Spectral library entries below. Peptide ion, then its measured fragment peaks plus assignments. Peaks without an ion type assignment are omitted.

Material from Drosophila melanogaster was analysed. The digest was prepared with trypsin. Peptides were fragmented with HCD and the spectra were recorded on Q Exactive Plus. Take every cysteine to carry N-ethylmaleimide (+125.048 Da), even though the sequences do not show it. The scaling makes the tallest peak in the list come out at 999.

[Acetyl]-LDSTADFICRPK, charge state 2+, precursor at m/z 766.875
120.081,283 Imm-F | 128.107,999 a1 | 129.102,516 y1-18 |
130.087,153 y1-17 | 147.113,263 y1 | 243.134,220 a2 |
244.166,267 y2 | 253.118,353 b2-18 | 271.129,640 b2 |
340.150,202 b3-18 | 358.161,282 b3 | 375.150,132 int DSTA |
400.267,119 y3 | 441.198,348 b4-18 | 512.236,136 b5-18 |
588.298,124 y9^2 | 628.324,487 y4 | 631.814,394 y10^2 |
645.273,247 b6 | 689.326,125 y11^2 | 741.408,353 y5 |
757.870,759 p-18^2 | 888.476,660 y6 | 1003.505,770 y7 |
1074.542,685 y8 | 1175.591,231 y9 | 1262.623,572 y10 |
1377.653,198 y11
Chance of being right: 85%